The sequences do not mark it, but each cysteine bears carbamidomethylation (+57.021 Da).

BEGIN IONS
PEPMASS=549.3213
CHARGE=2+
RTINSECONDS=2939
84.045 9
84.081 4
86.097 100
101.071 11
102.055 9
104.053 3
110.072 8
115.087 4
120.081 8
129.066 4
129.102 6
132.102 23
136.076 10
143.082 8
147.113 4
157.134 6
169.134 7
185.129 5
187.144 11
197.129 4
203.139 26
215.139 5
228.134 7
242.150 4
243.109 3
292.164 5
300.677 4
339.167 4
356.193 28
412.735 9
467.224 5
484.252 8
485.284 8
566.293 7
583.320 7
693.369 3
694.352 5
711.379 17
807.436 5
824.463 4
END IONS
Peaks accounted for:
ion	m/z
y1 +I	132.102
y2 +A	203.139
b2 +QN	243.109
b3 +L	356.193
b4 +Q	484.252
b5 +V	583.320
b6 +Q	711.379
b7 +L	824.463
y2-H2O	185.129
b3-NH3	339.167
b4-NH3	467.224
b5-NH3	566.293
b6-H2O	693.369
b6-NH3	694.352
b7-NH3	807.436
a1	101.071
internal AA-CO	115.087
internal AA	143.082
internal NL	228.134
internal LQ	242.150
Imm-Q-NH3	84.045
Imm-L/I	86.097
Assignment: QNLQVQLAAI (0.99)
Chemical formula: C48H84N14O15
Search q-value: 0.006
Neutral mass: 1096.628 Da
Cleavage: one end was not made by the enzyme
Order taken from the database: Q1-N2

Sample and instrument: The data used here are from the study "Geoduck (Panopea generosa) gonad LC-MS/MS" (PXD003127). Experimental condition: organism: Panopea generosa; material: gonad. Digestion was done with trypsin. Which instrument and fragmentation? Q Exactive and HCD.